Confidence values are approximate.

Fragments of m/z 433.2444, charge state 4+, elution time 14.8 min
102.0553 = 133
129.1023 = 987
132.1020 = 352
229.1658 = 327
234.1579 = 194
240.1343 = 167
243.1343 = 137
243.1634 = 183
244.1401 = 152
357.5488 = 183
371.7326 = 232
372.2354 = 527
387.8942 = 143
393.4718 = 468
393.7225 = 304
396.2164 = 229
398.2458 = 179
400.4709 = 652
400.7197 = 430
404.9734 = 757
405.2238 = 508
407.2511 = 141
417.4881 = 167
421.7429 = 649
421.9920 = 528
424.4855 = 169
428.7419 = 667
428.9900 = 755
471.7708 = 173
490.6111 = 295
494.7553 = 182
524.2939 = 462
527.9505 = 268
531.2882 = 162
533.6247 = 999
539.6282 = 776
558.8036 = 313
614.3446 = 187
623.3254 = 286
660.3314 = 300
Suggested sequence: RSKLEKAEKERNEL (high, 99%)
Modifications: none
Formula: C72H128N24O25
Calculated monoisotopic mass: 1728.9482 Da
Precursor mass error: +0.1 ppm
Explained intensity: 44%
Bonds covered: 11 of 13
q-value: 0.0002
Source protein: Unconventional myosin-XVIIIa (MYO18A, Q92614)
Residues: 1267-1280
Neutral mass: 1728.948 Da
What each peak is:
132.1020	y1
531.2882	y4
660.3314	y5
494.7553	y8++
558.8036	y9++
623.3254	y10++
244.1401	b2
372.2354	b3
243.1634	b4++
371.7326	b6++
407.2511	b7++
471.7708	b8++
357.5488	b9+++
490.6111	b12+++
533.6247	b13+++
243.1343	y2-H2O
234.1579	b4-H2O++
398.2458	b7-H2O++
428.7419	prec-H2O++++
428.9900	prec-NH3++++
102.0553	E immonium

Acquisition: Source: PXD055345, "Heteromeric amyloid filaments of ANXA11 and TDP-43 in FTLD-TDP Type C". The sample was taken from Homo sapiens. Recorded for this sample: material: prefrontal cortex, sarkosyl-insoluble filament extract; clinical group: FTLD-TDP type C; extract: sarkosyl-insoluble, chymotrypsin digest; fraction: 1. For digestion, chymotrypsin was used. The instrument was Q Exactive Plus, and the fragmentation method was HCD.